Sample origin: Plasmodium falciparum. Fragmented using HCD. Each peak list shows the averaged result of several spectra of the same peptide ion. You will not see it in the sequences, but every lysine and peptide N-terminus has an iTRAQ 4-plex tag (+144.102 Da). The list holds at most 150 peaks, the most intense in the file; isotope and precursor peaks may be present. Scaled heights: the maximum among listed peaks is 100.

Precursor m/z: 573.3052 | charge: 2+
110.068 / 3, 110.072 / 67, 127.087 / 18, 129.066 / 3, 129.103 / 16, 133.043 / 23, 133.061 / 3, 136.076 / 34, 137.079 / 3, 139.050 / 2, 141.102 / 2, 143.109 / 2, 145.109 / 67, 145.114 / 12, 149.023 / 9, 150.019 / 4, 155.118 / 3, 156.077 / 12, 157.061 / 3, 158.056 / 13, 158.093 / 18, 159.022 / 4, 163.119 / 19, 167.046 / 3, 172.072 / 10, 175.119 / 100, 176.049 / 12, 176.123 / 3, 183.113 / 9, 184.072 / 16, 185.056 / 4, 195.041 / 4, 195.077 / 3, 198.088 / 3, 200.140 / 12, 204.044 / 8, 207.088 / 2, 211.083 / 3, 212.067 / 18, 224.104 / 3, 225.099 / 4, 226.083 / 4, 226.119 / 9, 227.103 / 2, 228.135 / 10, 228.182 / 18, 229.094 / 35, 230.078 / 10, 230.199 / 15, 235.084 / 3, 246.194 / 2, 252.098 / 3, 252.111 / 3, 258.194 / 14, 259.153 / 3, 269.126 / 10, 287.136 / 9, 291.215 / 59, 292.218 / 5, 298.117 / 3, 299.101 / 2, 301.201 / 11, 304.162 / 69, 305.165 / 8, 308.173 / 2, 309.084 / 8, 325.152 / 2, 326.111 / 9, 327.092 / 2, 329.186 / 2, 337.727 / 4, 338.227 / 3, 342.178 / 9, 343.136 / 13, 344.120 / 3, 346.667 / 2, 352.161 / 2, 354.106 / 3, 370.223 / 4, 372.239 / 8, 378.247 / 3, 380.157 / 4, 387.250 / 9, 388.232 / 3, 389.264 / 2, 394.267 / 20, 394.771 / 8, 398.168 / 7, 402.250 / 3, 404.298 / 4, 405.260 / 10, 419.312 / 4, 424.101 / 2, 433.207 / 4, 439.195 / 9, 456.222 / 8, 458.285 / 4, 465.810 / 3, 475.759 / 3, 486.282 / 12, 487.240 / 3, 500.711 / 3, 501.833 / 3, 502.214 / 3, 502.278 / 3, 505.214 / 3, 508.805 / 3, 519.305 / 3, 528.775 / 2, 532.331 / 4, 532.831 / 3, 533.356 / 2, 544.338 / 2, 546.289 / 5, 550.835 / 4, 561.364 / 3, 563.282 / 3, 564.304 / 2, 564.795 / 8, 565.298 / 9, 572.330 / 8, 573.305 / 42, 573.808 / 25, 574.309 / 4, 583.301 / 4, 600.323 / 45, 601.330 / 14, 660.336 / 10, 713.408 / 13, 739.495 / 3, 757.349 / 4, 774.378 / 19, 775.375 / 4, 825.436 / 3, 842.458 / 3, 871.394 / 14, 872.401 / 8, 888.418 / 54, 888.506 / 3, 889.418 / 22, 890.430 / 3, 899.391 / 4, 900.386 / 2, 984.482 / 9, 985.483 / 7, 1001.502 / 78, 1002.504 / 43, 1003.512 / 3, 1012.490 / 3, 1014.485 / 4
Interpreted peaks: [(145.109, "intact tag"), (158.093, "y1-NH3"), (175.119, "y1"), (176.123, "y1 isotope"), (230.199, "a1"), (258.194, "b1"), (287.136, "y2-NH3"), (304.162, "y2"), (305.165, "y2 isotope"), (342.178, "internal-NNL"), (343.136, "internal-NNN"), (372.239, "b2"), (433.207, "y3"), (456.222, "internal-NNNL"), (458.285, "a3"), (486.282, "b3"), (546.289, "y4"), (564.304, "precursor-H2O++"), (564.795, "precursor-NH3++"), (565.298, "precursor-NH3++ isotope"), (572.330, "a4"), (573.305, "precursor++"), (573.808, "precursor++ isotope"), (574.309, "precursor++ 2nd isotope"), (583.301, "b4-NH3"), (600.323, "b4"), (601.330, "b4 isotope"), (660.336, "y5"), (713.408, "b5"), (757.349, "y6-NH3"), (774.378, "y6"), (775.375, "y6 isotope"), (842.458, "b6"), (871.394, "y7-NH3"), (872.401, "y7-NH3 isotope"), (888.418, "y7"), (889.418, "y7 isotope"), (890.430, "y7 2nd isotope")]
Match: LNNNLEER (99%)
Chemical formula: C44[13C]3H80N15[15N]O17 | Theoretical neutral mass: 1144.5958 Da | Bonds covered: 7 of 7